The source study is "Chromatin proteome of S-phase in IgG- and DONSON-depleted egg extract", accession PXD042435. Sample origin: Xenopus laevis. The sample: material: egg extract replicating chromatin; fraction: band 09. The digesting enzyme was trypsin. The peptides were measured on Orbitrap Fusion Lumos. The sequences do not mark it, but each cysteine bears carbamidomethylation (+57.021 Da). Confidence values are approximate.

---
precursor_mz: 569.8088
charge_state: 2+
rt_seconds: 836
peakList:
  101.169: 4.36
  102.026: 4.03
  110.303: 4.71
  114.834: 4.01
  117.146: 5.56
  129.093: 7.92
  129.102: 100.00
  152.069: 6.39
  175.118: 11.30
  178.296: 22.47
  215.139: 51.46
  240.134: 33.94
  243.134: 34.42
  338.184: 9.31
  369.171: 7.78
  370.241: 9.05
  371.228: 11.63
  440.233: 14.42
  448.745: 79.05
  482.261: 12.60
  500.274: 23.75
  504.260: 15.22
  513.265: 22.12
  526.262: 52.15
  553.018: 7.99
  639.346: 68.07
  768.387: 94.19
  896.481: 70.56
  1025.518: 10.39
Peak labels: {"y1": 175.118, "a2": 215.139, "b2": 243.134, "y2": 338.184, "b3": 371.228, "y7-17(2+)": 440.233, "y7(2+)": 448.745, "b4-18": 482.261, "b4": 500.274, "y8-18(2+)": 504.260, "y8(2+)": 513.265, "y4": 526.262, "y5": 639.346, "y6": 768.387, "y7": 896.481, "y8": 1025.518}
Proposed peptide: LEKEISTYR
Estimated confidence: confident
Mods: none; Formula: C50H83N13O17; Monoisotopic mass: 1137.6030 Da; Share of listed intensity explained: 73%; Backbone bonds with an ion: 7 of 8; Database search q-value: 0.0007; Order not shown by the fragments: S6-T7